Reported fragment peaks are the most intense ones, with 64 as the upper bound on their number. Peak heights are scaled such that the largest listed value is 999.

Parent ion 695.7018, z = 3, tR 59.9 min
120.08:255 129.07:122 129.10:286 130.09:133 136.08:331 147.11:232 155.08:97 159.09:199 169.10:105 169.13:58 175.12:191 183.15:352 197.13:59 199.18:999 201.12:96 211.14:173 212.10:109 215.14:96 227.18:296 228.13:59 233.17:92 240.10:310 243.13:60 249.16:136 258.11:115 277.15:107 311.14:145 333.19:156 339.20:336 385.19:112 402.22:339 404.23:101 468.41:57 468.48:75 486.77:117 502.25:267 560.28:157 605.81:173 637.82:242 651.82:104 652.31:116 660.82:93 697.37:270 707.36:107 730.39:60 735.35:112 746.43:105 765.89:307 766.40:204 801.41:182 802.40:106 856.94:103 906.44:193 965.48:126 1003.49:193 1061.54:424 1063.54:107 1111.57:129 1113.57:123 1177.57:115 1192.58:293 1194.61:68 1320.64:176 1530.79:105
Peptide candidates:
1. LIEQAPIQMGEEAVRW[Oxidation]AK, probability 0.60
2. LIEQAPIQM[Oxidation]GEEAVRWAK, probability 0.30
The site of the modification is ambiguous.
Protein's organism: Homo sapiens; Observed mass: 2084.084 Da
What each peak is (first sequence): y1-H2O (129.10); y1-NH3 (130.09); y1 (147.11); immonium W (159.09); a2 (199.18); y2-NH3 (201.12); b2 (227.18); internal PIQ (339.20); y3-H2O (402.22); y11-H2O(2+) (651.82); y11-NH3(2+) (652.31); y11(2+) (660.82); y6 (746.43); y13(2+) (765.89); y14(2+) (801.41); y15-NH3(2+) (856.94); y9 (1061.54); y10 (1192.58); y11 (1320.64); y13 (1530.79)

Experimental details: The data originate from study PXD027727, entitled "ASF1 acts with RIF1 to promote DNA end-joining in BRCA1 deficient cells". Organism of origin: Homo sapiens. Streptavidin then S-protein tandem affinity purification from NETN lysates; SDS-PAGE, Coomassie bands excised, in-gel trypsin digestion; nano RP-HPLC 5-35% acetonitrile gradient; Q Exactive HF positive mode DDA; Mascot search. Conditions of this sample: strain: HEK293T; material: cells; genotype: SFB tag knock-in at endogenous RIF1 N-terminus; treatment: bait: SFB-RIF1; extract: chromatin fraction, tandem affinity purification. For digestion, trypsin was used. The measurements used Q Exactive HF as the mass spectrometer and HCD for fragmentation.